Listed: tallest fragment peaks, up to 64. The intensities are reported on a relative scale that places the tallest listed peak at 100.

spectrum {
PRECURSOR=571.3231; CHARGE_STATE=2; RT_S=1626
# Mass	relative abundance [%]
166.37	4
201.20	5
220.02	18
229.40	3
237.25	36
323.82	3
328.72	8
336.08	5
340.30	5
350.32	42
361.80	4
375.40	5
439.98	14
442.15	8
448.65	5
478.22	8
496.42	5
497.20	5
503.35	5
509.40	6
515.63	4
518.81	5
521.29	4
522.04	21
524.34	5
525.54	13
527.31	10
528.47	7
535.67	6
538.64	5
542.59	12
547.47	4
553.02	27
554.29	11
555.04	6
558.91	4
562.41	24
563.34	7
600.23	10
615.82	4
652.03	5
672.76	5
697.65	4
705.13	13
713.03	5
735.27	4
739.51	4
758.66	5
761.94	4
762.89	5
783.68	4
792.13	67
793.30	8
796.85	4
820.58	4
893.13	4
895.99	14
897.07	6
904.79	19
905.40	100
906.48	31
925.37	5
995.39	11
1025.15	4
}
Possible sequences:
1) VHIGNFVEVK [almost certain]
Modifications: none
Calculated monoisotopic mass: 1140.6291 Da
Error: +2.2 ppm
Species: Trichococcus patagoniensis
Ion assignments: 220.02 [b2-NH3]; 237.25 [b2]; 350.32 [b3]; 521.29 [b5]; 522.04 [y9^2]; 562.41 [p-H2O^2]; 735.27 [y6]; 792.13 [y7]; 793.30 [y7 isotope]; 905.40 [y8]; 906.48 [y8 isotope]; 995.39 [b9]

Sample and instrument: The sample was taken from Trichococcus patagoniensis. The proteins had been digested by trypsin. The instrument was LTQ Orbitrap, and the fragmentation method was CID. Fragment masses are of low resolution, good to about 0.5 m/z.